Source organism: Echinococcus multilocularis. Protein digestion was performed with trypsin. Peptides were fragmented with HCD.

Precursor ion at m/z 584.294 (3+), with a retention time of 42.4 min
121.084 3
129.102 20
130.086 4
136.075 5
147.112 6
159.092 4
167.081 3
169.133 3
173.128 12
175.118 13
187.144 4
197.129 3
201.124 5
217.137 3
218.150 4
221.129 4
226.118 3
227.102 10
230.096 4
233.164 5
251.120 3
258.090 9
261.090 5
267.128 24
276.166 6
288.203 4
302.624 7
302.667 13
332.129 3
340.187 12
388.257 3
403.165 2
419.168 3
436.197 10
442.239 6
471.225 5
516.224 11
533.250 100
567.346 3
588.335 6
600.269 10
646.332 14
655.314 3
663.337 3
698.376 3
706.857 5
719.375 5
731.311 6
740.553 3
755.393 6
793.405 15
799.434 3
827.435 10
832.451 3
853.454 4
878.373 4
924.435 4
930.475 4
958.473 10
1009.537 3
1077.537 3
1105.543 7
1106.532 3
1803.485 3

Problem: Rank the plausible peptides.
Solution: KVPELMEMFIPC(cam)TR - very high

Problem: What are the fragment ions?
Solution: 169.13 int. VP-CO, 175.12 y1, 197.13 int. VP, 227.10 int. PE, 230.10 int. PC(cam)-CO, 258.09 int. PC(cam), 261.09 int. ME, 267.13 y4++, 276.17 y2, 340.19 int. PEL, 419.17 y3-NH3, 436.20 y3, 471.23 b8-NH3++, 516.22 y4-NH3, 533.25 y4, 567.35 b5, 600.27 int. PELME, 646.33 y5, 731.31 int. PELMEM, 793.41 y6, 799.43 a7, 827.44 b7, 924.44 y7, 930.48 a8, 958.47 b8, 1105.54 b9

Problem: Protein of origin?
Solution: AP-1 complex subunit gamma (A0A068Y372), residues 167 to 180.

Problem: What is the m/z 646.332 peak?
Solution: The peak at m/z 646.332 is y5: the last 5 residues (IPCTR), charge 1+.

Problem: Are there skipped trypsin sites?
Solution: 1 skipped, after K1.

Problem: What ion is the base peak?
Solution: It is y4 at m/z 533.250: the last 4 residues (PCTR), charge 1+.